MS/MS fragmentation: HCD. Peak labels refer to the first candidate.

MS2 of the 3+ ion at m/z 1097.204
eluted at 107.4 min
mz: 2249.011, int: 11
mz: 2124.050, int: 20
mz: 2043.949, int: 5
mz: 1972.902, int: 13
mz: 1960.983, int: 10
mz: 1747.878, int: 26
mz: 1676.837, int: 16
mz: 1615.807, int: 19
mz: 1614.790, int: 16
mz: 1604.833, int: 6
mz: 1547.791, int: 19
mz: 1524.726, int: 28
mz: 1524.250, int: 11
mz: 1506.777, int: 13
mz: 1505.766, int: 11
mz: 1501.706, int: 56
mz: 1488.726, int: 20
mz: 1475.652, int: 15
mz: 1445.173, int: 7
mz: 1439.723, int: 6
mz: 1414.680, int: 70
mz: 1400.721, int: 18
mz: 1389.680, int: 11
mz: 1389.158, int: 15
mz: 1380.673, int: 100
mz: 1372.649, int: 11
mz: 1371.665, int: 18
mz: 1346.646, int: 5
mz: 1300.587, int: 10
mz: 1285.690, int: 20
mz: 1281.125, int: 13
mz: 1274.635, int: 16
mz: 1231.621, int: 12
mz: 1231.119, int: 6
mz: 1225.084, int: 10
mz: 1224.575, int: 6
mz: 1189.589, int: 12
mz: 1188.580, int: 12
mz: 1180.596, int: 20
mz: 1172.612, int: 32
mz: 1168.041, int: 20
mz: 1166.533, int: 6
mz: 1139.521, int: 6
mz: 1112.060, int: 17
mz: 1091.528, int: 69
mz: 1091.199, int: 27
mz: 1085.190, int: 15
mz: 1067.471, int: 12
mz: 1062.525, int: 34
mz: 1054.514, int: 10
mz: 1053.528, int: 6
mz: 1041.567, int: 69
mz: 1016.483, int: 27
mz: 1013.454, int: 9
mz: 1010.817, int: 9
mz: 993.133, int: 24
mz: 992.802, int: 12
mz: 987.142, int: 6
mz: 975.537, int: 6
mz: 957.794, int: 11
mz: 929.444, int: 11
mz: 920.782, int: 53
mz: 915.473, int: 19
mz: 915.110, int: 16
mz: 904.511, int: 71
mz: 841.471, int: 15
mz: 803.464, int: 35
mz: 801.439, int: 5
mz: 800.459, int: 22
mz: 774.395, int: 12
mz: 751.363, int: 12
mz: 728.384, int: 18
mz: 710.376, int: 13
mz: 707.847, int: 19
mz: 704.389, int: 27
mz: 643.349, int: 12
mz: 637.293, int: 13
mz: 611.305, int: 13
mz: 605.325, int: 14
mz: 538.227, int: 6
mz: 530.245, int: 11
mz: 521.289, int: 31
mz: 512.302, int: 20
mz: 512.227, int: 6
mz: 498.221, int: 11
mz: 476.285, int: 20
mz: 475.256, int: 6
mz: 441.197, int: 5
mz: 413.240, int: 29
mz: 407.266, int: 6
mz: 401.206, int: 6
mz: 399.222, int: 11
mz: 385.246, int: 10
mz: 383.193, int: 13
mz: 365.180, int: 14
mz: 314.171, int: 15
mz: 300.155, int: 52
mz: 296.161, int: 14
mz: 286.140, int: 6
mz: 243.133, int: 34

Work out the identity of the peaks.
476.29 y4+; 605.33 y5+; 704.39 y6+; 803.46 y7+; 904.51 y8+; 1041.57 y9+; 521.29 y9++; 1172.61 y10+; 1285.69 y11+; 643.35 y11++; 1400.72 y12+; 1547.79 y13+; 774.40 y13++; 1676.84 y14+; 1747.88 y15+; 1960.98 y17+; 2124.05 y18+; 1062.53 y18++; 1112.06 y19++; 1180.60 y20++; 1231.12 y21++; 1274.64 y22++; 1380.67 y24++; 1445.17 y25++; 1488.73 y26++; 992.80 y26+++; 1524.25 y27++; 1016.48 y27+++; 243.13 b2+; 314.17 b3+; 401.21 b4+; 530.25 b5+; 1067.47 b10+; 1166.53 b11+; 2249.01 b20+; 915.47 y16-NH3++; 1053.53 y18-H2O++; 1371.67 y24-H2O++; 296.16 b3-H2O+; 383.19 b4-H2O+; 512.23 b5-H2O+; 1091.20 parent-H2O+++; 1091.53 parent-NH3+++; 300.16 VAE internal; 538.23 PDSTH internal; 637.29 PDSTHV internal; 993.13 y26+++ iso1; 1231.62 y21++ iso1

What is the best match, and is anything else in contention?
#1 EIASEPDSTHVYNVAEFDLMHTVVESLTR (0.90)